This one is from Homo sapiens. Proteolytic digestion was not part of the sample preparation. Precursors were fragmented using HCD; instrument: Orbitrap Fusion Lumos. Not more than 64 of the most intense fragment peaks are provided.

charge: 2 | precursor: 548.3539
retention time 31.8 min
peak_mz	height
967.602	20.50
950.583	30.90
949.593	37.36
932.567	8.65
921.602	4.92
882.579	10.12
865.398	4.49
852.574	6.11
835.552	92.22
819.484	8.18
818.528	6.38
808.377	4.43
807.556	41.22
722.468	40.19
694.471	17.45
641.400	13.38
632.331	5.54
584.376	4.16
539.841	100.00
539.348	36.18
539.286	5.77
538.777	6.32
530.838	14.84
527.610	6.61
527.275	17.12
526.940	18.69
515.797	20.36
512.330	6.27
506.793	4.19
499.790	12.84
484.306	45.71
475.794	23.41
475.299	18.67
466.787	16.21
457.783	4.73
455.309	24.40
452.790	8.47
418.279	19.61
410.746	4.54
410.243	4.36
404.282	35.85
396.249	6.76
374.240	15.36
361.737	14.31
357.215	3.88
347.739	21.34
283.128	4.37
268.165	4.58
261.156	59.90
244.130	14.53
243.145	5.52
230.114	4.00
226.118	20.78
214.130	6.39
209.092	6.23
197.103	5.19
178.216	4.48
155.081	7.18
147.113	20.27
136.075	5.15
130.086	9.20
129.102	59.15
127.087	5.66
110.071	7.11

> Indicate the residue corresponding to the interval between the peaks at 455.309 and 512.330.
Here the gap is 57.021, a match for glycine (G) with its residue mass of 57.021.

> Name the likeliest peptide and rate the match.
GRLKGPLLNK 0.99

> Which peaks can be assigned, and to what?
{"int. GP-CO": 127.087, "y1-H2O": 129.102, "y1-NH3": 130.086, "y1": 147.113, "int. GP": 155.081, "b2-NH3": 197.103, "b2": 214.130, "y2-H2O": 243.145, "y2-NH3": 244.130, "y2": 261.156, "int. GPL": 268.165, "y3-NH3": 357.215, "b7++": 361.737, "y3": 374.240, "b8++": 418.279, "b4": 455.309, "b9-NH3++": 466.787, "b9++": 475.299, "b5": 512.330, "precursor-H2O++": 539.348, "precursor-NH3++": 539.841, "y5": 584.376, "y6": 641.400, "a7": 694.471, "b7": 722.468, "a8": 807.556, "b8-NH3": 818.528, "b8": 835.552, "y8": 882.579, "a9": 921.602, "b9-NH3": 932.567, "b9": 949.593}

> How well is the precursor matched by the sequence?
By calculation the m/z is 548.3535, which means an error of +0.8 ppm.

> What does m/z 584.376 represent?
The peak at m/z 584.376 belongs to y5, i.e. the last 5 residues (PLLNK), charge 1+.